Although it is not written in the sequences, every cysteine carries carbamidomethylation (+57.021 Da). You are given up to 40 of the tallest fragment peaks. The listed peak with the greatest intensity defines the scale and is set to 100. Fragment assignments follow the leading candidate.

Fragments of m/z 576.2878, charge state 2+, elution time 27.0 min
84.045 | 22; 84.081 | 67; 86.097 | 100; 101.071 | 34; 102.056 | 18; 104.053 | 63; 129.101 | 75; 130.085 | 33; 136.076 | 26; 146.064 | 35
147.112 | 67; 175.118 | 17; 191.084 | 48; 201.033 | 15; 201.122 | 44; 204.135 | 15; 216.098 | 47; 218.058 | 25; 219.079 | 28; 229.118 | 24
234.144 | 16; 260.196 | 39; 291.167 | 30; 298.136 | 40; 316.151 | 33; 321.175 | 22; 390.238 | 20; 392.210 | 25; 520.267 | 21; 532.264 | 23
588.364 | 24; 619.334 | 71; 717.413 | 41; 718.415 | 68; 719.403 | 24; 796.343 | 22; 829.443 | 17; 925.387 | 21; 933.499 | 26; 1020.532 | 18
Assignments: [(147.112, "y(1) +K"), (234.144, "y(2) +S"), (321.175, "y(3) +S"), (392.210, "y(4) +A"), (520.267, "y(5) +Q"), (619.334, "y(6) +V"), (718.415, "y(7) +V"), (933.499, "y(9) +SQ"), (1020.532, "y(10) +S"), (219.079, "b(2) +MS"), (129.101, "y(1)-H2O"), (130.085, "y(1)-NH3"), (829.443, "y(8)-NH3"), (191.084, "a(2)"), (84.045, "Q-NH3 immonium"), (84.081, "K-NH3 immonium"), (101.071, "Q immonium"), (104.053, "M immonium")]
Peptide: MSSQVVQASSK, high
Modifications: none | Chemical formula: C46H82N14O18S | Theoretical neutral mass: 1150.5652 Da | Mass error: -3.6 ppm | Cleavages seen: 9 of 10 | From protein: MAP kinase kinase PBS2 (PBS2, P08018) | Location: 110-120 | Observed mass: 1150.561 Da | Residues the ladder does not order: S3-Q4

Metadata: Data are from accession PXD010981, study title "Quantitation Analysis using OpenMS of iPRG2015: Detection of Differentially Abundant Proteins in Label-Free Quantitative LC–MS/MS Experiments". organism=Saccharomyces cerevisiae. Conditions of this sample: strain: S288c (ATCC 204508); material: tryptic digest of whole cells with spiked-in protein digests; spike-in mixture: sample 1. Protease for the digest: trypsin. Instrument: Q Exactive, HCD.